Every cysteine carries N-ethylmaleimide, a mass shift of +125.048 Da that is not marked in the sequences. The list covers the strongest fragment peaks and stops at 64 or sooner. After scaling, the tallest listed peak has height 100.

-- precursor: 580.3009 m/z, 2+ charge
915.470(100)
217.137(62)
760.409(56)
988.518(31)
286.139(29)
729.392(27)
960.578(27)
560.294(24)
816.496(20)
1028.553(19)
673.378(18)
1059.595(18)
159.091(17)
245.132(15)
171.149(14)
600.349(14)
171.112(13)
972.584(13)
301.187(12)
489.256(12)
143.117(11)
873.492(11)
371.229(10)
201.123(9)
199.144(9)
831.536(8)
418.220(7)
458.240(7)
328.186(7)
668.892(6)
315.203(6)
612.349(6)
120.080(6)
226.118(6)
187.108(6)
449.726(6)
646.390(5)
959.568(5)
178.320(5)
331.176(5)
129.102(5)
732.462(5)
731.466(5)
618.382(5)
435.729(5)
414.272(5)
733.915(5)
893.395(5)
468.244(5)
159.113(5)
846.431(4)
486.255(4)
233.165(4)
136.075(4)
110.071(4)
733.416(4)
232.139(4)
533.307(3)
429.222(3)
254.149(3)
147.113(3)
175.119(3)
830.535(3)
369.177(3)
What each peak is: 129.10 = y1-H2O, 147.11 = y1, 159.09 = imm W, 217.14 = a2, 245.13 = b2, 301.19 = y3, 414.27 = y4, 449.73 = y7-NH3++, 458.24 = y7++, 600.35 = y5, 729.39 = y6, 915.47 = y7, 1028.55 = y8
ID: MLWEWLGPK 0.99
Mods: none | Theoretical neutral mass: 1158.5896 Da | Intensity explained: 37%
Further peaks fit a co-eluting peptide: VVEVLTGLLSK (2+, m/z 579.36): 199.14 = b2, 328.19 = b3, 618.38 = y6, 731.47 = y7, 830.54 = y8

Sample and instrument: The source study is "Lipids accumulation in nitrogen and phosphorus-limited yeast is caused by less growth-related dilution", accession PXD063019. Organisms in this study: Yarrowia lipolytica and Rhodotorula toruloides. Experimental condition: strain: IFO0880; material: cells; method: label-free data-dependent acquisition, Orbitrap Fusion Lumos. Proteins were digested with trypsin. MS/MS fragmentation: HCD.